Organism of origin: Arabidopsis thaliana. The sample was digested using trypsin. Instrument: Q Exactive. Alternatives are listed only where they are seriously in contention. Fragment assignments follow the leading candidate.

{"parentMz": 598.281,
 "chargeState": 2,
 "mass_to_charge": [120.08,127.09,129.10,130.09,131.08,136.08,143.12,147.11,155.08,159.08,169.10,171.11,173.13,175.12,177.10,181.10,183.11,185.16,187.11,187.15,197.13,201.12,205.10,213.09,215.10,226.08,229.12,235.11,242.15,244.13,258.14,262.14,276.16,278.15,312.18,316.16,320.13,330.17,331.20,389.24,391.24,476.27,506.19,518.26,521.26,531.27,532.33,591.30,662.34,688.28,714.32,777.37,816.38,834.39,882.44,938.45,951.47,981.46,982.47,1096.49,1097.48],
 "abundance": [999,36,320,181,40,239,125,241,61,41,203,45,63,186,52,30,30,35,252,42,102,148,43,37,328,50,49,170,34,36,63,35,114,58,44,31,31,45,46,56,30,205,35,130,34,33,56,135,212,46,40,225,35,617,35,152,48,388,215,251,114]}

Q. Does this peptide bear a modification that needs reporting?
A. No, none to report.

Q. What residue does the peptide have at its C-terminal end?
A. That is lysine (K).

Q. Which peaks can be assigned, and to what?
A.
mz,ion
147.11,y1 +K
276.16,y2 +E
389.24,y3 +L
476.27,y4 +S
591.30,y5 +D
662.34,y6 +A
777.37,y7 +D
834.39,y8 +G
981.46,y9 +F
1096.49,y10 +D
215.10,b2 +VD
129.10,y1-18
130.09,y1-17
258.14,y2-18
816.38,y8-18
187.11,a2
173.13,internal SL-28
177.10,internal FG-28
183.11,internal SL-18
201.12,internal SL
205.10,internal FG
320.13,internal DFG
330.17,internal SLE
120.08,imm. F

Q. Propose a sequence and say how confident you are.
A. VDFGDADSLEK (0.99)

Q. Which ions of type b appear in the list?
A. b2.

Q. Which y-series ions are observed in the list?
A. y1, y2, y3, y4, y5, y6, y7, y8, y9 and y10.

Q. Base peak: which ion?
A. It is imm. F at m/z 120.08: the immonium ion of phenylalanine.